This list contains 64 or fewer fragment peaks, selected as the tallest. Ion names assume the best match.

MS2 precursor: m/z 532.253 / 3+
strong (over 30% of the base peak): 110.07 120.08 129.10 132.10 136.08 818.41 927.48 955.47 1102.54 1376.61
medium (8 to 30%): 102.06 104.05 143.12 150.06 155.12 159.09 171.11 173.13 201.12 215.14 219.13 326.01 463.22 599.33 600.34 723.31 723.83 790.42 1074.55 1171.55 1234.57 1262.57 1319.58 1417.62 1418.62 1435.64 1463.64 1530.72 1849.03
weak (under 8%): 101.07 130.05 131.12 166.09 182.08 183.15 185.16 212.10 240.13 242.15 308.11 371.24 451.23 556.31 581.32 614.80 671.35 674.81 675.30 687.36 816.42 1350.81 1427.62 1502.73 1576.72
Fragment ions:
y(1)	132.10
y(2)	219.13
b(2)	242.15
b(6)	671.35
b(7)	818.41
b(8)	955.47
b(9)	1102.54
b(10)	1262.57
b(11)	1319.58
b(12)	1376.61
b(13)	1463.64
y(2)-H2O	201.12
b(13)-H2O 2+	723.31
a(7)	790.42
a(8)	927.48
internal-FC(cam)	308.11
Imm-H	110.07
Imm-F	120.08
Potential peptides:
1) LQDRTGFHFC(cam)GGSL, probability 99%
Mods: carbamidomethylation on C10; Chemical formula: C69H103N21O21S; Explained intensity: 54%; Bonds covered: 9 of 13; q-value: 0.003; Protein: Chymotrypsinogen B (Ctrb1, Q9CR35); Residues: 51-64; Taxon: Mus musculus; Measured neutral mass: 1593.737 Da

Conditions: Origin (species): Mus musculus. No protease step here; the peptides were measured undigested. Mass spectrometer used: Q Exactive.